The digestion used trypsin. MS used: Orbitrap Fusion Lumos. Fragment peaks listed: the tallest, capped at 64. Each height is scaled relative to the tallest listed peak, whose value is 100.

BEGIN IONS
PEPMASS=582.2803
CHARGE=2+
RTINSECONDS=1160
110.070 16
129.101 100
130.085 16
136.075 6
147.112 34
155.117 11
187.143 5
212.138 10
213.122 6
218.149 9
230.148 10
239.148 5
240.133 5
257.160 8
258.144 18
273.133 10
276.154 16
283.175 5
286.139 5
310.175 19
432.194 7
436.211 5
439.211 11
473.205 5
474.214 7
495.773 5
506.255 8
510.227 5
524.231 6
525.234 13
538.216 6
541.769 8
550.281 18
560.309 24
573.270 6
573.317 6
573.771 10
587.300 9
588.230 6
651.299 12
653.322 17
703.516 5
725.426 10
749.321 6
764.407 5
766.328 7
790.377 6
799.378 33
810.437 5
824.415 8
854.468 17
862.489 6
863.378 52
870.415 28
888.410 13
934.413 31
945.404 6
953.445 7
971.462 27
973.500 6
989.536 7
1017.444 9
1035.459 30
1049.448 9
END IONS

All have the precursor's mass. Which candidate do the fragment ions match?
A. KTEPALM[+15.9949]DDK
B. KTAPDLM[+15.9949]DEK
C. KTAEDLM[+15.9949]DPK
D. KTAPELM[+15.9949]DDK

B, i.e. KTAPDLM[+15.9949]DEK. Matches among the b and y ions: 5 for A, 12 for B, 8 for C and 8 for D.

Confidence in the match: confident, 99%
Assignments: 129.101: y1-H2O | 863.378: y7 | 147.112: y1 | 799.378: y7-CH4SO | 934.413: y8 | 1035.459: y9 | 870.415: y8-CH4SO | 971.462: y9-CH4SO | 258.144: y2-H2O | 550.281: p-CH4SO++ | 276.154: y2 | 130.085: y1-NH3 | 888.410: b8 | 651.299: y5 | 230.148: b2 | 212.138: b2-H2O | 573.771: p-NH3++ | 1017.444: b9 | 587.300: y5-CH4SO | 824.415: b8-CH4SO | 474.214: y4-CH4SO | 766.328: y6 | 432.194: y7++ | 573.270: p-H2O++ | 588.230: internal PDLM[+15.9949]D | 538.216: y4 | 213.122: b2-NH3 | 283.175: b3-H2O | 473.205: internal PDLM[+15.9949]